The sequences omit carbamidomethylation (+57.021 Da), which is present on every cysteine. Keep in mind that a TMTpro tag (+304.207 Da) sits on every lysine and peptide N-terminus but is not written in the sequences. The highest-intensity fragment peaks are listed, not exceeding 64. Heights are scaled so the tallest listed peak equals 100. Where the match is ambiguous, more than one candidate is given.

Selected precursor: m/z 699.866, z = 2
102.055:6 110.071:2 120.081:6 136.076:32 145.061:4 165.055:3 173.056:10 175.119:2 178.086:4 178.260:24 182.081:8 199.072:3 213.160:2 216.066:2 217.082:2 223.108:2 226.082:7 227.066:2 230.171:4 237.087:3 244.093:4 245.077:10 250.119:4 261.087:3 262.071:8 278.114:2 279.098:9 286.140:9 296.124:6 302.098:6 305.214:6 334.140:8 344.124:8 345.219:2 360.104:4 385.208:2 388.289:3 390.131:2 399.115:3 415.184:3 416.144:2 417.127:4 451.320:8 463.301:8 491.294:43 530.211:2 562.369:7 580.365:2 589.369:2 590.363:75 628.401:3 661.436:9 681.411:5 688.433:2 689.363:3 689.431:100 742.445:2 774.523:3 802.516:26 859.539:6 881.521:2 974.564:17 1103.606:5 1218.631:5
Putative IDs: {"WVVIGDENY": "confident, 99%"}
PTMs: only the fixed ones; Formula: C59[13C]7H96N12[15N]2O19; Protein's organism: Mus musculus; Measured neutral mass: 1397.717 Da; Order taken from the database: none
Peaks accounted for: imm E at 102.055, imm Y at 136.076, int. GD-CO at 145.061, int. GD at 173.056, y(1) at 182.081, int. VI at 213.160, int. DE-CO at 217.082, int. EN-H2O at 226.082, int. DE-H2O at 227.066, int. EN at 244.093, int. DE at 245.077, y(2)-H2O at 278.114, y(2)-NH3 at 279.098, int. IGD at 286.140, y(2) at 296.124, int. GDE at 302.098, cleaved tag at 305.214, int. VIGD at 385.208, int. IGDE at 415.184, int. GDEN at 416.144, a(1) at 463.301, b(1) at 491.294, a(2) at 562.369, b(2) at 590.363, a(3) at 661.436, b(3) at 689.431, a(4) at 774.523, b(4) at 802.516, b(5) at 859.539, b(6) at 974.564, b(7) at 1103.606

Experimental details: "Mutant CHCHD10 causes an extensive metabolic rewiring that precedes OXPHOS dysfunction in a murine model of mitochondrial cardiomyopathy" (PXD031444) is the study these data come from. The biological material was derived from Mus musculus. Experimental condition: material: heart. Enzyme used for proteolysis: trypsin. The mass spectrometer used was Orbitrap Fusion Lumos, with HCD as the fragmentation method.